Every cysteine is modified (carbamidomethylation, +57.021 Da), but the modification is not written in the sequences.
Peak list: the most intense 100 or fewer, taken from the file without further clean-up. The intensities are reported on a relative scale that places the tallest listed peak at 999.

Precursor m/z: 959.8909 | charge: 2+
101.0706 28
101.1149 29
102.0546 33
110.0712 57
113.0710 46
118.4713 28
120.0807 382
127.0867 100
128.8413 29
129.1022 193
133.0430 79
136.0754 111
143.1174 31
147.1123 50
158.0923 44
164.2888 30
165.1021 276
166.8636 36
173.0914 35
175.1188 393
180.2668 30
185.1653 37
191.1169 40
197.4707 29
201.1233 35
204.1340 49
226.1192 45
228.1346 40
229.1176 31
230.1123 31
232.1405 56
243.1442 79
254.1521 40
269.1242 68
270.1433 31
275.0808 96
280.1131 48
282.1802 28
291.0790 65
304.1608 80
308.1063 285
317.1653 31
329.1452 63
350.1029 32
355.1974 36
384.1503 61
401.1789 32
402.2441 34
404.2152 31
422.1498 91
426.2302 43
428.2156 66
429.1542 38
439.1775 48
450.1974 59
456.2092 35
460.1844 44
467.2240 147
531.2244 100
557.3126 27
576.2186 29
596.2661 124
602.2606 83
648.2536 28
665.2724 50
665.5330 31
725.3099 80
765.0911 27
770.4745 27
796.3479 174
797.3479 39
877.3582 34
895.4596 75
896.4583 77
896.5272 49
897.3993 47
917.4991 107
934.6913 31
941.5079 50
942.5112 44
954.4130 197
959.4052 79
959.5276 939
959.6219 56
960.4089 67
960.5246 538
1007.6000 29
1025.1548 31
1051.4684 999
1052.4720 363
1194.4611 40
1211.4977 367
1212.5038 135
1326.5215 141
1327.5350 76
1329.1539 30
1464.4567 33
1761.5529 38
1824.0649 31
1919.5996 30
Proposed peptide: FCNK[+43.0058]DCPGTAEEYER
Assignment confidence: highly likely, 90%
Not ruled out: [+43.0058]-FCNKDCPGTAEEYER (less likely, 10%)
Too few site-determining ions to place the modification firmly.
Mods: carbamylation on K4 | Explained intensity: 49% | Source protein: Cytoplasmic FMR1-interacting protein 2 (CYFIP2, Q96F07) | Species: Homo sapiens | Observed mass: 1917.767 Da | Residues whose order the peaks leave open: F1-C2
Assigned peaks under the best match: 1051.4684 (y9), 175.1188 (y1), 120.0807 (immonium F), 1211.4977 (y10), 1052.4720 (y9 isotope), 308.1063 (b2), 954.4130 (y8), 796.3479 (y6), 467.2240 (y3), 1326.5215 (y11), 1212.5038 (y10 isotope), 596.2661 (y4), 136.0754 (immonium Y), 275.0808 (CN internal), 422.1498 (b3), 304.1608 (y2), 725.3099 (y5), 133.0430 (immonium C(cam)), 1327.5350 (y11 isotope), 450.1974 (y3-NH3), 280.1131 (a2), 897.3993 (y7), 158.0923 (y1-NH3), 1194.4611 (b10), 797.3479 (y6 isotope), 456.2092 (PGTAE internal), 173.0914 (TA internal), 102.0546 (immonium E), 401.1789 (NK[+43.0058]D internal), 230.1123 (GTA internal), 576.2186 (b4-NH3)

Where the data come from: Sampled organism(s): Homo sapiens. Recorded for this sample: clinical group: histologically normal; time: adult; material: CD4+ T cells; extract: SDS-PAGE gel protein fractionation; method: gel fractionation, LTQ Orbitrap Velos; fraction: 36. Enzyme: trypsin. Fragmentation | HCD.